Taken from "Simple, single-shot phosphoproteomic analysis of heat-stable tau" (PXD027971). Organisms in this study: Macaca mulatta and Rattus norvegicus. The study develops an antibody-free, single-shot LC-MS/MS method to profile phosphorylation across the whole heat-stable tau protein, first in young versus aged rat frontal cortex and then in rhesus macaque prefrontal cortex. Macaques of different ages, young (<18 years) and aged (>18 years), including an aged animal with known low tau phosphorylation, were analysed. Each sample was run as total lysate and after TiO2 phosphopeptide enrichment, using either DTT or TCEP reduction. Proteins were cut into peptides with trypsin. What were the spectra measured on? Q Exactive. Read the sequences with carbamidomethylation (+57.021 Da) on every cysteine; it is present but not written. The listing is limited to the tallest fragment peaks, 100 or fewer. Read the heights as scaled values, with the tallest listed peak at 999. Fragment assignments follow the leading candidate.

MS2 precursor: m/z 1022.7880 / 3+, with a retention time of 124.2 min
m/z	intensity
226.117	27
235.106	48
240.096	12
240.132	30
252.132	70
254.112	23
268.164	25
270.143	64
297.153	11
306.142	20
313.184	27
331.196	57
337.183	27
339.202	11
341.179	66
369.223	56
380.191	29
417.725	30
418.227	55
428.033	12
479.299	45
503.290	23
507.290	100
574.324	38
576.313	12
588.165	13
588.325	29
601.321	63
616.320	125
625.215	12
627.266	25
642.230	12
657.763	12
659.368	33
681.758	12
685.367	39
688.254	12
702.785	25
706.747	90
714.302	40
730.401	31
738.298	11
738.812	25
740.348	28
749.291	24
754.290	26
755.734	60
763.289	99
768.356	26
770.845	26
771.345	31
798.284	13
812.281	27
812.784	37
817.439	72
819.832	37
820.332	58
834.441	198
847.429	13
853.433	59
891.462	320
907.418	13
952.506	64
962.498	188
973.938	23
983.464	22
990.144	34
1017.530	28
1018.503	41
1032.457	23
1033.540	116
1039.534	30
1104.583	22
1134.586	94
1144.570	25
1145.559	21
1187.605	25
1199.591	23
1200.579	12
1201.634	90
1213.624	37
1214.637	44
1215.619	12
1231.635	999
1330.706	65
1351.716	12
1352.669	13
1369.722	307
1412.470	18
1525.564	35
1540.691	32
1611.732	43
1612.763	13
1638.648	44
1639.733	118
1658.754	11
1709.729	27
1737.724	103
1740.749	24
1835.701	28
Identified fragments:
y4: 503.290
y5 +A: 574.324
y7 +PY: 834.441
y7 2+: 417.725
y8 +G: 891.462
y9 +A: 962.498
y10 +A: 1033.540
y11 +T: 1134.586
y12 +P: 1231.635
y12 2+: 616.320
y13 +V: 1330.706
b2 +YA: 235.106
b3 +A: 306.142
b5 +S[Phospho]D: 588.165
b12 2+: 755.734
b13 2+ +L: 812.281
b15 +LV: 1835.701
y12-H2O: 1213.624
b11-H3PO4 2+: 642.230
b12-H3PO4 2+: 706.747
b13-H3PO4: 1525.564
b13-H3PO4 2+: 763.289
b14-H3PO4: 1638.648
b14-H3PO4 2+: 819.832
b15-H3PO4: 1737.724
AGP internal: 226.117
PTA-H2O internal: 252.132
PTA internal: 270.143
AAGP internal: 297.153
PTAA internal: 341.179
PERDE internal: 627.266
PERDEL internal: 740.348
b13 2+ M+1: 812.784
b14-H3PO4 2+ M+1: 820.332
y12-H2O M+1: 1214.637
Peptide: YAAS[Phospho]DS[Phospho]EPERDELLVPTAAGPYATVQR (0.99)
Modifications: phosphorylation on S4 and phosphorylation on S6; Chemical formula: C126H198N34O51P2; Mass error: +0.0 ppm; Matched intensity: 59%; Bonds covered: 14 of 26; Neutral mass: 3065.342 Da; Residues whose order the peaks leave open: Y1-A2, S4-D5, S6-E12, P21-Y22, T24-R27